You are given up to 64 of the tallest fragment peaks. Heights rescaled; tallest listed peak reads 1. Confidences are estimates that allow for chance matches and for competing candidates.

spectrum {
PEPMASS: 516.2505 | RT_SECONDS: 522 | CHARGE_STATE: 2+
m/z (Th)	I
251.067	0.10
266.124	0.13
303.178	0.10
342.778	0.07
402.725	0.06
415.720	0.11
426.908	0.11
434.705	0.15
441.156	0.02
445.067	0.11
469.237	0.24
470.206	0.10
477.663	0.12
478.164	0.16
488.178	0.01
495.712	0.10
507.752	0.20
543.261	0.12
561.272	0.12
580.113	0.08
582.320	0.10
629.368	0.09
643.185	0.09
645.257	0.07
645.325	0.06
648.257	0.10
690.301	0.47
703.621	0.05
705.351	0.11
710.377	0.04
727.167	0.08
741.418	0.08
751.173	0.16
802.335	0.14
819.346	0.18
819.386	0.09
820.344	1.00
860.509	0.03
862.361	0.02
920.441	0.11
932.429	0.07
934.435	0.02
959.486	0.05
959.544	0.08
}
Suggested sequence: VLEEEEQR (prob. 99%)
Mods: none
Elemental formula: C42H70N12O18
Backbone bonds with an ion: 5 of 7
Residues the ladder does not order: Q7-R8
Annotation:
| m/z | ion |
|---|---|
| 303.178 | y2 |
| 561.272 | y4 |
| 690.301 | y5 |
| 819.346 | y6 |
| 932.429 | y7 |
| 543.261 | y4-H2O |
| 802.335 | y6-NH3 |

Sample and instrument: The sample was taken from Bos taurus. Proteins were proteolysed with trypsin. Instrument: timsTOF Pro.